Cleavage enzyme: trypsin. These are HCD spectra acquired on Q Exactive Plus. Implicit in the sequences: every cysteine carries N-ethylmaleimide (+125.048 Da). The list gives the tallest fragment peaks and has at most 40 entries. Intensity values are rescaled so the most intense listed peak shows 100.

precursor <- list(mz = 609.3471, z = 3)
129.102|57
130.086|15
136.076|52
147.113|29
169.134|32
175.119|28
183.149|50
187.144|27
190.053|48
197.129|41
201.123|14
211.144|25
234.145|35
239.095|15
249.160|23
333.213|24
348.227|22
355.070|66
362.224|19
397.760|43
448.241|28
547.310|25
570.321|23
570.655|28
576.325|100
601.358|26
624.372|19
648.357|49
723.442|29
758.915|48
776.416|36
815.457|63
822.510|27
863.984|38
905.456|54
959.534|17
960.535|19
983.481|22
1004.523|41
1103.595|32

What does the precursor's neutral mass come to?
The expression (m/z − 1.00728) × 3 evaluates to 1825.019 Da.

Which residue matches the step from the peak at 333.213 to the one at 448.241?
Difference 115.028, in line with aspartate (D) (residue mass 115.027).

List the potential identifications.
VPLGEKVVVEQTVDVSK
Estimated confidence: near certain
Other possibilities: nothing close

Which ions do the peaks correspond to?
129.10 [y(1)-H2O] | 130.09 [y(1)-NH3] | 147.11 [y(1)] | 169.13 [a(2)] | 183.15 [PL-CO internal] | 197.13 [b(2)] | 201.12 [TV internal] | 211.14 [PL internal] | 234.15 [y(2)] | 333.21 [y(3)] | 362.22 [b(7)(2+)] | 448.24 [y(4)] | 547.31 [y(5)] | 576.33 [y(16)(3+)] | 624.37 [b(6)] | 648.36 [y(6)] | 723.44 [b(7)] | 758.92 [y(14)(2+)] | 776.42 [y(7)] | 815.46 [y(15)(2+)] | 822.51 [b(8)] | 863.98 [y(16)(2+)] | 905.46 [y(8)] | 1004.52 [y(9)] | 1103.60 [y(10)]